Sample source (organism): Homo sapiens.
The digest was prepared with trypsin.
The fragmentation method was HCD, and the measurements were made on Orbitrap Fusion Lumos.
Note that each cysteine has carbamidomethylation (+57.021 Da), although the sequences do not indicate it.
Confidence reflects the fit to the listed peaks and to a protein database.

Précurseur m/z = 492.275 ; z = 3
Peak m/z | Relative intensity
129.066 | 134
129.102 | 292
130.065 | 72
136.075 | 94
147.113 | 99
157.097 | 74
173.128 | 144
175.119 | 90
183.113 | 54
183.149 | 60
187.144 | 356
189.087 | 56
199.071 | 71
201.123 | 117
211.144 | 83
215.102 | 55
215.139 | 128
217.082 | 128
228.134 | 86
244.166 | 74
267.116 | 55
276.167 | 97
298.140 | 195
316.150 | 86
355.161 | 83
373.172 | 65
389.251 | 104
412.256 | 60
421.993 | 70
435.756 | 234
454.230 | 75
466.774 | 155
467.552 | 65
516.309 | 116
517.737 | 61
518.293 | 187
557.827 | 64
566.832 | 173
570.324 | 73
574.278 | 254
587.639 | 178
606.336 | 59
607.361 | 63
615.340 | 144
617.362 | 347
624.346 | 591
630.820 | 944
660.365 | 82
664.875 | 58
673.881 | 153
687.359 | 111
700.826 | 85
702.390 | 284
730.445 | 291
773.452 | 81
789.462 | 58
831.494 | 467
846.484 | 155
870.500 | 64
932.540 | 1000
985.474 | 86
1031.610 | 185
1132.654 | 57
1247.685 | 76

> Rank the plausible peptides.
AGVN[Deamidated]TVTTLVENKK [0.99]

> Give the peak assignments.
{"y1": 147.113, "y3": 389.251, "y4": 518.293, "y5": 617.362, "y6": 730.445, "y7": 831.494, "y8": 932.540, "y8(2+)": 466.774, "y9": 1031.610, "y9(2+)": 516.309, "y10": 1132.654, "y10(2+)": 566.832, "y11": 1247.685, "y11(2+)": 624.346, "y12(2+)": 673.881, "y13(2+)": 702.390, "b2": 129.066, "b3": 228.134, "y1-18": 129.102, "y10-18(2+)": 557.827, "y11-18(2+)": 615.340, "y12-18(2+)": 664.875, "int. GV": 157.097, "int. TV-28": 173.128, "int. TV-18": 183.113, "int. TL-28": 187.144, "int. N[Deamidated]T-28": 189.087, "int. N[Deamidated]T-18": 199.071, "int. TV": 201.123, "int. VN[Deamidated]": 215.102, "int. TL": 215.139, "int. N[Deamidated]T": 217.082, "int. VN[Deamidated]T-18": 298.140, "int. VN[Deamidated]T": 316.150, "int. GVN[Deamidated]T": 373.172}

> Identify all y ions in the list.
y1, y3, y4, y5, y6, y7, y8, y9, y10, y11, y12 and y13.

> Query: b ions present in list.
b2 and b3.

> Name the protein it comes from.
Large ribosomal subunit protein eL8 (RPL7A, P62424), residues 138 to 151.